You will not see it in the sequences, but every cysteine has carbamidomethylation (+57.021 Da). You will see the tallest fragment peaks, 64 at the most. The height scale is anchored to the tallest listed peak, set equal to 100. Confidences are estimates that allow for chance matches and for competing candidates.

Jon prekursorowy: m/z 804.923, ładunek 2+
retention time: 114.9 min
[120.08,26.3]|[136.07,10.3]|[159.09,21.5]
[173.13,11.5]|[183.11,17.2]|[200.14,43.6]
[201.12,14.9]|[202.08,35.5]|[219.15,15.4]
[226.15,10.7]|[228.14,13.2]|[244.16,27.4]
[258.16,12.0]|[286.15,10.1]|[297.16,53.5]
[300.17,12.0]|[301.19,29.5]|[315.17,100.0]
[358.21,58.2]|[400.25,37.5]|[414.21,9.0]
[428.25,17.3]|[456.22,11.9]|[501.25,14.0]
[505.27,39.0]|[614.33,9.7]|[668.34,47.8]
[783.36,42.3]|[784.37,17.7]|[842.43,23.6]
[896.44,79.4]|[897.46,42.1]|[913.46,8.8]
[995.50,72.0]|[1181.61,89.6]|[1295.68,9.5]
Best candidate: ISNIWVLDYFGGPK (confidence 99%)
Calculated monoisotopic mass: 1607.8348 Da | Intensity explained: 86%
Peak annotations: [(120.08, "Imm-F"), (136.07, "Imm-Y"), (159.09, "Imm-W"), (173.13, "a2"), (183.11, "b2-H2O"), (200.14, "internal NI-CO"), (201.12, "b2"), (202.08, "internal SN"), (226.15, "y2-H2O"), (228.14, "internal NI"), (244.16, "y2"), (258.16, "internal WV-CO"), (286.15, "internal WV"), (297.16, "b3-H2O"), (301.19, "y3"), (315.17, "b3"), (358.21, "y4"), (400.25, "a4"), (414.21, "internal NIW"), (428.25, "b4"), (505.27, "y5"), (614.33, "b5"), (668.34, "y6"), (783.36, "y7"), (896.44, "y8"), (995.50, "y9"), (1181.61, "y10")]

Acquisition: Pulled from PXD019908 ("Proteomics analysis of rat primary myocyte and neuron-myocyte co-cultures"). organism=Rattus norvegicus. The study asks how sympathetic neurons affect cardiomyocyte network dynamics and conduction, using neonatal rat cardiomyocyte monocultures and sympathetic stellate neuron–cardiomyocyte co-cultures. Label-free proteomics compared co-cultures with myocyte monocultures. Only the co-culture runs are in this set. Cleaved with trypsin. MS/MS acquired on Q Exactive.